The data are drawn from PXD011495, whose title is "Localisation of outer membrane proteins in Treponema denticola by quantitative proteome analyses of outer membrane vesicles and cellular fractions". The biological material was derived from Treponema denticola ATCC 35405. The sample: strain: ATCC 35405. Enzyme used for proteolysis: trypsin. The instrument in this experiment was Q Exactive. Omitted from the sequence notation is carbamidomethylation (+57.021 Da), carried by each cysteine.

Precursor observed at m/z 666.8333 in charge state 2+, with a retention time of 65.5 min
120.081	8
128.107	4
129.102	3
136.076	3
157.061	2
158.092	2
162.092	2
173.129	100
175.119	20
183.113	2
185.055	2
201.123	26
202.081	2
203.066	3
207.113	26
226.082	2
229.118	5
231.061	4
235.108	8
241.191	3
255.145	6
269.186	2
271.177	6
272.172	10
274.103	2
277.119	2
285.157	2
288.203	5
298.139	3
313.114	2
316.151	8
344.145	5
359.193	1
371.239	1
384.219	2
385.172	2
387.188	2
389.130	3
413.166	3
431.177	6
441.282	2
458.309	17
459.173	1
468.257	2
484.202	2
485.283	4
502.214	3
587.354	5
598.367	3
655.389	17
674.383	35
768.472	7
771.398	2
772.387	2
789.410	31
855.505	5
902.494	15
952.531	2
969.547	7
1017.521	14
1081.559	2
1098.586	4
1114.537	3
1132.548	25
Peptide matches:
#1 SLDDLDSEGIIR [high, 99%]
Mods: none | Elemental formula: C55H93N15O23 | Theoretical neutral mass: 1331.6569 Da | Bonds covered: 9 of 11 | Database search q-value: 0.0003 | From protein: DNA-directed RNA polymerase subunit beta (rpoB, Q73JJ7) | Organism: Treponema denticola | Neutral mass: 1331.652 Da | Residues the ladder does not order: S1-L2, G9-I10
Fragment matches: 175.119 (y1+); 288.203 (y2+); 458.309 (y4+); 587.354 (y5+); 674.383 (y6+); 789.410 (y7+); 902.494 (y8+); 1017.521 (y9+); 1132.548 (y10+); 201.123 (b2+); 316.151 (b3+); 431.177 (b4+); 158.092 (y1-NH3+); 271.177 (y2-NH3+); 441.282 (y4-NH3+); 771.398 (y7-H2O+); 772.387 (y7-NH3+); 1114.537 (y10-H2O+); 183.113 (b2-H2O+); 298.139 (b3-H2O+); 413.166 (b4-H2O+); 173.129 (a2+); 185.055 (internal DS-H2O); 203.066 (internal DS); 229.118 (internal LD); 231.061 (internal DD); 274.103 (internal SEG); 344.145 (internal LDD); 387.188 (internal SEGI); 389.130 (internal DSEG); 459.173 (internal DDLD)